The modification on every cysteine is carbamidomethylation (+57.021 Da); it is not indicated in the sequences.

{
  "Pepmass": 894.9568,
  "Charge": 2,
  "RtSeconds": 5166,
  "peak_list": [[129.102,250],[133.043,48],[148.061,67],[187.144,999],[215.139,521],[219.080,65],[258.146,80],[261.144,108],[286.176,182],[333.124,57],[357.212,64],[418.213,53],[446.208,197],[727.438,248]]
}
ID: TIAAEKLPDLNCTTIE
Estimated probability: 90%
Precursor error: +0.9 ppm | Intensity explained: 79% | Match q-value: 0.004 | Stretches of unproven order: T1-I2, E5-L7, P8-T14
Marked peaks: 133.043 -> Imm-C(cam); 148.061 -> y_1+; 187.144 -> a_2+; 215.139 -> b_2+; 258.146 -> int. EK; 261.144 -> y_2+; 286.176 -> b_3+; 357.212 -> b_4+; 727.438 -> b_7+

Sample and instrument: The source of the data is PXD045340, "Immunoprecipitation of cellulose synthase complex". The sample was prepared from Arabidopsis thaliana. Experimental condition: material: seedlings; genotype: expressing LTi6b-GFP; treatment: control bait LTi6b-GFP; time: 10 days old; extract: GFP-Trap immunoprecipitation, on-bead trypsin digest. Proteolytic enzyme: trypsin. Precursors were fragmented using HCD; instrument: Q Exactive.